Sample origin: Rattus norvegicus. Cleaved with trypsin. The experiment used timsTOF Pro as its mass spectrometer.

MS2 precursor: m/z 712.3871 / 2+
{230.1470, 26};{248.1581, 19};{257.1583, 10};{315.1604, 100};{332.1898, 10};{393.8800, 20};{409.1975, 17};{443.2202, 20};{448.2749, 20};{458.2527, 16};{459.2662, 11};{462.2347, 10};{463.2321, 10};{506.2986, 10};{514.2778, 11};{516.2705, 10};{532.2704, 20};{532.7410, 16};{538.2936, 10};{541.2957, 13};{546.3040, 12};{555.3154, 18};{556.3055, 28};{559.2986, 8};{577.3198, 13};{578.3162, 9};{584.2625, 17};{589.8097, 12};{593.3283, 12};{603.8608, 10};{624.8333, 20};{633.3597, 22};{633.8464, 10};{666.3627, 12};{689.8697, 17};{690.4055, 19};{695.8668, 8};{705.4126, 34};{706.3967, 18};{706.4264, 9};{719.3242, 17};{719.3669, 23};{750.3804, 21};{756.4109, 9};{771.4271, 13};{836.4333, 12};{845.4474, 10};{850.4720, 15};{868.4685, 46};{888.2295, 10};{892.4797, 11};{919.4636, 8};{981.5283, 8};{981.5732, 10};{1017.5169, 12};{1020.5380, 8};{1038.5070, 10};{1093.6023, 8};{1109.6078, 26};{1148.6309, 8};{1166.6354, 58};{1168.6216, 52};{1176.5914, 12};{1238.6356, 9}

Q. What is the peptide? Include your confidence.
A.
#1 (+57.02)-TVGQLYKESLTK, fairly high

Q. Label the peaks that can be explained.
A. 315.1604 -> b(3); 1166.6354 -> y(10); 868.4685 -> y(7); 705.4126 -> y(6); 556.3055 -> b(5); 230.1470 -> a(2); 1109.6078 -> y(9); 719.3669 -> b(6); 633.3597 -> y(11)++; 443.2202 -> b(4); 624.8333 -> y(11)-NH3++; 448.2749 -> y(4); 532.2704 -> b(9)++; 248.1581 -> y(2); 555.3154 -> y(9)++; 850.4720 -> y(7)-H2O; 577.3198 -> y(5); 546.3040 -> y(9)-H2O++; 462.2347 -> GQLY internal; 538.2936 -> b(5)-H2O; 981.5732 -> y(8); 1148.6309 -> y(10)-H2O; 559.2986 -> y(5)-H2O